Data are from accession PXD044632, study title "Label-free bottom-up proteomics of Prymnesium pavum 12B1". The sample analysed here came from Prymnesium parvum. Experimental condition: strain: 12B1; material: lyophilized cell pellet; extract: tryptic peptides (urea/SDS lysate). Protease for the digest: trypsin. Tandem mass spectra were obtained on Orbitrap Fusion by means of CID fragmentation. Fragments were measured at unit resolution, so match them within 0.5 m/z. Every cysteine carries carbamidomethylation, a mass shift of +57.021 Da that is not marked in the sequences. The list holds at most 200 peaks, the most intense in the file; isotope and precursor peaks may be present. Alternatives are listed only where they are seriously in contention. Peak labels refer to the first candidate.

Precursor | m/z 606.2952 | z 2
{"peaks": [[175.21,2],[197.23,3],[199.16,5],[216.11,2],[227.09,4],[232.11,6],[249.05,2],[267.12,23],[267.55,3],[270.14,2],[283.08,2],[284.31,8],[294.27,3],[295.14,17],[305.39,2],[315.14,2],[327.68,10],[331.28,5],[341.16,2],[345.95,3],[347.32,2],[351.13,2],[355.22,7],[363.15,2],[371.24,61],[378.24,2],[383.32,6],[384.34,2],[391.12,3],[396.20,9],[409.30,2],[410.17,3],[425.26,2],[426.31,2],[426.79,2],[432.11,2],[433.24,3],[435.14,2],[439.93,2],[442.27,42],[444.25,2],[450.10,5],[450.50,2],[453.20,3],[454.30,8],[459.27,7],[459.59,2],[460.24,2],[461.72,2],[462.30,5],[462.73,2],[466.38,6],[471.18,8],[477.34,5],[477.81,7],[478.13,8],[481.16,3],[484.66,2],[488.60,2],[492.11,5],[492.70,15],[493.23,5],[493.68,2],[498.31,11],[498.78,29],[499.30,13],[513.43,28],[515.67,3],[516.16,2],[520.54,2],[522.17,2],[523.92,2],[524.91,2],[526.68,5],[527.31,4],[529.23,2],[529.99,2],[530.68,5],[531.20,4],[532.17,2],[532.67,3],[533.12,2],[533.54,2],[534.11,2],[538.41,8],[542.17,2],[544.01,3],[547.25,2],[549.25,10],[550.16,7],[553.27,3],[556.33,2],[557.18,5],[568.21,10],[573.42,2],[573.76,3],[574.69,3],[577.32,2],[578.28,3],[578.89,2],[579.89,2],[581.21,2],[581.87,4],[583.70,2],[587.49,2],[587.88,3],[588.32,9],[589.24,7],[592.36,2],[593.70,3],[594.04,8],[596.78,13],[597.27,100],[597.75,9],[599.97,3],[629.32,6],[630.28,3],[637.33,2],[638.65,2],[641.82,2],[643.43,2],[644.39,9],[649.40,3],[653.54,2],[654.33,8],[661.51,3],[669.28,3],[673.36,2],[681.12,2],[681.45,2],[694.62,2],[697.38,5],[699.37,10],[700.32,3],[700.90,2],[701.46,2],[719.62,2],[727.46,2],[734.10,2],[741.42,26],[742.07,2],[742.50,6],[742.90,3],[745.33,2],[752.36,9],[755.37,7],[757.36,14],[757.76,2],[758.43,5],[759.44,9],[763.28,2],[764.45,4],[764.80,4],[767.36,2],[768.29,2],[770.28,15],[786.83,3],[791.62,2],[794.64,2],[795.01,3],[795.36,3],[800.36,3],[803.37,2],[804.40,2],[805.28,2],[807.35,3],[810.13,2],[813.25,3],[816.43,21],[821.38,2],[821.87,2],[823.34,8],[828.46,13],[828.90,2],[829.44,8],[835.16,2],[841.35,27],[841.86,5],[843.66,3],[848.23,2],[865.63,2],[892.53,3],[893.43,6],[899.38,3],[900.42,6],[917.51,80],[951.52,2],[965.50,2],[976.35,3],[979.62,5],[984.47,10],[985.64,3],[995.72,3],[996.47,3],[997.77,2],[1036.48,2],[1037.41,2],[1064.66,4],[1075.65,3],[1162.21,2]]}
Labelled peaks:
175.21 y1
267.12 a2
295.14 b2
371.24 y3
378.24 b3-18
396.20 b3
442.27 y4
453.20 b4
513.43 y5
568.21 b5
597.27 precursor-18^2
644.39 y6
699.37 b6
700.32 b6 isotope
741.42 y7-18
752.36 b7-18
759.44 y7
770.28 b7
816.43 y8
823.34 b8-18
841.35 b8
917.51 y9
Likeliest peptide: FFTGDMAAPVR
Probability correct: 99%
Mods: none | Molecular formula: C55H82N14O15S | Precursor mass error: -3.8 ppm | Explained intensity: 43% | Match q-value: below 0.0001 | Source protein: Radial spokehead-like protein (AB1Y20_016695, A0AB34IAS8) | Residues: 221-231 | Taxon: Prymnesium parvum | Residues the ladder does not order: P9-V10